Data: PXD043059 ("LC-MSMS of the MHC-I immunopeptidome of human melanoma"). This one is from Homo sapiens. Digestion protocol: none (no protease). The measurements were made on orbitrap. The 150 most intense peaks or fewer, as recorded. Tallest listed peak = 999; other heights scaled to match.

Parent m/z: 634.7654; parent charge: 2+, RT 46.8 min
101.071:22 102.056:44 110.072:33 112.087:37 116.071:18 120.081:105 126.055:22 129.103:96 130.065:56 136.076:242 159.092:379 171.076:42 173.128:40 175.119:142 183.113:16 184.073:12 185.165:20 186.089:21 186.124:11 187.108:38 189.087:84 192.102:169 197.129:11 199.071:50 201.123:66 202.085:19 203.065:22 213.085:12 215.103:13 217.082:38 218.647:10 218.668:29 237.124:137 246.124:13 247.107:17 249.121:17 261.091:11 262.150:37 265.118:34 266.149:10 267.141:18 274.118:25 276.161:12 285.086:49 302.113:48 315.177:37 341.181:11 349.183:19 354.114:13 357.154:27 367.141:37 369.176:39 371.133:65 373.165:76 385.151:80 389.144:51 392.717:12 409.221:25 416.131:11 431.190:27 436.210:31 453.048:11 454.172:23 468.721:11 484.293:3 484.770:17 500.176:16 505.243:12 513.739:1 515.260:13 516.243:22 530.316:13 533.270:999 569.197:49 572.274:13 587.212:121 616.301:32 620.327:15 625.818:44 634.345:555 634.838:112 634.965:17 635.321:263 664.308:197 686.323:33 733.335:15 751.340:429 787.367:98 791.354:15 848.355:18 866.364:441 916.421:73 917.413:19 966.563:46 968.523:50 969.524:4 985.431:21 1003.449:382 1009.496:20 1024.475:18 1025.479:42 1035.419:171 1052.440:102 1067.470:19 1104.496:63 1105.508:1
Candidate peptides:
1) ESWDSMPSSSR - 99%
Chemical formula: C51H77N15O21S | Mass error: +1.8 ppm | Bonds covered: 9 of 10 | Taxon: Homo sapiens | Neutral mass: 1267.516 Da | Residues the ladder does not order: E1-S2
Ion assignments: a1 (102.06); immonium R-NH3 (112.09); immonium W (159.09); y1 (175.12); a2 (189.09); b2-H2O (199.07); int(DS) (203.07); b2 (217.08); int(SW-CO) (246.12); y2 (262.15); y5++ (267.14); int(SW) (274.12); int(WD) (302.11); y3 (349.18); int(SWD-H2O) (371.13); b3-H2O (385.15); int(SWD) (389.14); y4 (436.21); b4-H2O (500.18); y5-H2O (515.26); y5-NH3 (516.24); y5 (533.27); b5-H2O (587.21); y6 (664.31); y7-H2O (733.34); y7 (751.34); y8-H2O (848.36); y8 (866.36); y9-NH3 (1035.42); y9 (1052.44)